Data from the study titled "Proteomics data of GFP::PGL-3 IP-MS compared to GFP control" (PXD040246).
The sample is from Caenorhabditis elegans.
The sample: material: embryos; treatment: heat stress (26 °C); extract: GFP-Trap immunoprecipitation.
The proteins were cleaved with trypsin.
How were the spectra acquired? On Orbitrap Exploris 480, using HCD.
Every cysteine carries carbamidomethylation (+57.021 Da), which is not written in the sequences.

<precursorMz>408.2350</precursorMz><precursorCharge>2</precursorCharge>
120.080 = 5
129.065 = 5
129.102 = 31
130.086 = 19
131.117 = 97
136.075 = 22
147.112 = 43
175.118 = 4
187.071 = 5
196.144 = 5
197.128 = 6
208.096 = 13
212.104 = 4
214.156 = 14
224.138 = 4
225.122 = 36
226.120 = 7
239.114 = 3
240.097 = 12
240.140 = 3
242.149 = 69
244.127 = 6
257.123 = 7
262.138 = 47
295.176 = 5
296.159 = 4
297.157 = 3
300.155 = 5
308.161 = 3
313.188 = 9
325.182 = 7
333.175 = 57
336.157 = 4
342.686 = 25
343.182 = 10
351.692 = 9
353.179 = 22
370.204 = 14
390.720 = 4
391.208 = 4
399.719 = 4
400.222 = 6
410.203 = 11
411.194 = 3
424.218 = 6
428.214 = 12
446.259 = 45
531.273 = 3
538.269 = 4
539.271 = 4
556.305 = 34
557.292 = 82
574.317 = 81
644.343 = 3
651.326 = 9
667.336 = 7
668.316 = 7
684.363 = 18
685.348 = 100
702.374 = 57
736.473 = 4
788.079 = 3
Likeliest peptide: LQQLADK, likely; alternatively IQQLADK, unlikely
The sequence fits with Ile and with Leu.
Peak assignments, assuming the first:
147.112,y1
262.138,y2
333.175,y3
446.259,y4
574.317,y5
702.374,y6
351.692,y6^2+
242.149,b2
370.204,b3
129.102,y1-H2O
130.086,y1-NH3
244.127,y2-H2O
556.305,y5-H2O
557.292,y5-NH3
684.363,y6-H2O
685.348,y6-NH3
342.686,y6-H2O^2+
224.138,b2-H2O
225.122,b2-NH3
353.179,b3-NH3
214.156,a2
399.719,prec-NH3^2+
187.071,int(AD)
257.123,int(QQ)
300.155,int(LAD)
313.188,int(QLA)
428.214,int(QLAD)